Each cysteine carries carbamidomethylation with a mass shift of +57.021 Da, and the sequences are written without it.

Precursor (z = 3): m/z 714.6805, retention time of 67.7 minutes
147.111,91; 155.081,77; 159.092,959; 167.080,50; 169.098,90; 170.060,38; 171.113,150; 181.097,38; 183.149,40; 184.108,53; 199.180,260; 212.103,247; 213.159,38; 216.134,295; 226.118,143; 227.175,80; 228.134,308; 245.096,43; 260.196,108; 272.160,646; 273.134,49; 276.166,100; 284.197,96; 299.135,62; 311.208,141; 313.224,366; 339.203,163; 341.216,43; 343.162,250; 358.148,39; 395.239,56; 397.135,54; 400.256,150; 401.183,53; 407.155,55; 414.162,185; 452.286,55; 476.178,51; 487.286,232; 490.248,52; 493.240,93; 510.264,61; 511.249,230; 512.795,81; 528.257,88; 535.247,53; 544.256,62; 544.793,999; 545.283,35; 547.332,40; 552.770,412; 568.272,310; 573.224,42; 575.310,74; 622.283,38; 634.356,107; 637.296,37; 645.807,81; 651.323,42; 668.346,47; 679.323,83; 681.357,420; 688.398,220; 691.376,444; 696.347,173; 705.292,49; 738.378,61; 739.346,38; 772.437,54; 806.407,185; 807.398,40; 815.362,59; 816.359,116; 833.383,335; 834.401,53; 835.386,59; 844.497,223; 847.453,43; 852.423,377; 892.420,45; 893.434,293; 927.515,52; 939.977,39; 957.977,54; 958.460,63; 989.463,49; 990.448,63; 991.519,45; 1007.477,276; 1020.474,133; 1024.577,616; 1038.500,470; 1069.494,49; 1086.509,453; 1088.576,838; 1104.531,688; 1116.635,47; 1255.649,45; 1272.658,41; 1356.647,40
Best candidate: IGGDPAGLGNWPNSDGFSKPGV (confident, 99%)
Calculated monoisotopic mass: 2141.0178 Da | Bonds covered: 17 of 21 | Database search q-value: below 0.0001 | Taxon: Sordaria macrospora | Observed mass: 2141.020 Da
Annotated peaks: 272.16 y3; 400.26 y4; 487.29 y5; 634.36 y6; 691.38 y7; 806.41 y8; 893.43 y9; 1007.48 y10; 1104.53 y11; 552.77 y11(2+); 645.81 y12(2+); 171.11 b2; 228.13 b3; 343.16 b4; 511.25 b6; 568.27 b7; 681.36 b8; 738.38 b9; 852.42 b10; 1038.50 b11; 989.46 y10-H2O; 990.45 y10-NH3; 1086.51 y11-H2O; 544.26 y11-NH3(2+); 637.30 y12-NH3(2+); 807.40 y16-H2O(2+); 493.24 b6-H2O; 834.40 b10-H2O; 835.39 b10-NH3; 155.08 int(PG); 169.10 int(PA); 184.11 int(PN-CO); 212.10 int(PN); 216.13 int(SK); 226.12 int(PAG); 299.14 int(PNS); 339.20 int(PAGL); 358.15 int(GNW); 407.16 int(SDGF); 414.16 int(PNSD); 510.26 int(PAGLGN); 159.09 imm. W
Likely co-fragmented peptide: LGGIPM[+15.9949]GVIAVETR, charge 2, m/z 714.90; its peaks: 276.17 y2; 341.22 b4; 688.40 y6; 991.52 y9; 1088.58 y10

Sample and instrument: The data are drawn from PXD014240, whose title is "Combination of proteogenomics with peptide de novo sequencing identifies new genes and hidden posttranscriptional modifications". Sample source (organism): Sordaria macrospora. Experimental condition: strain: R19027 (wild type); genotype: wild type; genome: PRJNA391581; material: mycelium; time: 7 days; medium: BMM liquid medium; method: trypsin digestion, pH 8. Proteins were cut into peptides with trypsin.